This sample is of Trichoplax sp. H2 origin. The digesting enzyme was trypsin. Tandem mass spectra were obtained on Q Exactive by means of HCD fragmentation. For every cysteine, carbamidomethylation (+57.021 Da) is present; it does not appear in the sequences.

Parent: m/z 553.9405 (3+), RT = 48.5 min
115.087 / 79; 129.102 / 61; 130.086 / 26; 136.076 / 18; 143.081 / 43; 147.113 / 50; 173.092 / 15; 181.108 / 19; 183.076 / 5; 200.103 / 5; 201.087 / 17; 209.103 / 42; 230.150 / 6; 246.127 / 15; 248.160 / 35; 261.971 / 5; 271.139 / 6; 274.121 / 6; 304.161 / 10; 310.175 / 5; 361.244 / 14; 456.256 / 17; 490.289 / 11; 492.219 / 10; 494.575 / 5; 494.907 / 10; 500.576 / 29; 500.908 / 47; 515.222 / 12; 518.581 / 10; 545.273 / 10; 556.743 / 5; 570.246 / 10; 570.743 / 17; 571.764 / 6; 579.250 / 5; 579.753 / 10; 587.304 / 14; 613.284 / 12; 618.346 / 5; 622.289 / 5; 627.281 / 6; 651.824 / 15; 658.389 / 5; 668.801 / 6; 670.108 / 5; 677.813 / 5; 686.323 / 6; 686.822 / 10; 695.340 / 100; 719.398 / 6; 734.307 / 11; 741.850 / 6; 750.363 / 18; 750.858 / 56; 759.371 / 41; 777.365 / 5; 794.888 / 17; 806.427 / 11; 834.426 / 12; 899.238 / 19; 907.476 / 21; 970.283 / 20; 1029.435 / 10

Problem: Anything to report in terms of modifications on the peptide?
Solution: No modification to report.

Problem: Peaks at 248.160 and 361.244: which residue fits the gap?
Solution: The two peaks differ by 113.084; this matches leucine or isoleucine (L/I), residue mass 113.084.

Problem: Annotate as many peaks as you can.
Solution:
147.11  y1 +K
248.16  y2 +T
361.24  y3 +I
490.29  y4 +E
456.26  y7²⁺ +RQH
587.30  y9²⁺ +FD
651.82  y10²⁺ +E
695.34  y11²⁺ +S
759.37  y12²⁺ +Q
794.89  y13²⁺ +A
143.08  b2 +AA
271.14  b3 +Q
129.10  y1-H2O
130.09  y1-NH3
230.15  y2-H2O
686.82  y11-NH3²⁺
750.36  y12-H2O²⁺
750.86  y12-NH3²⁺
115.09  a2
200.10  internal AQ

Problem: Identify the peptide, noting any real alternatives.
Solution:
#1 AAQSEFDRQHEITK (near certain, 99%)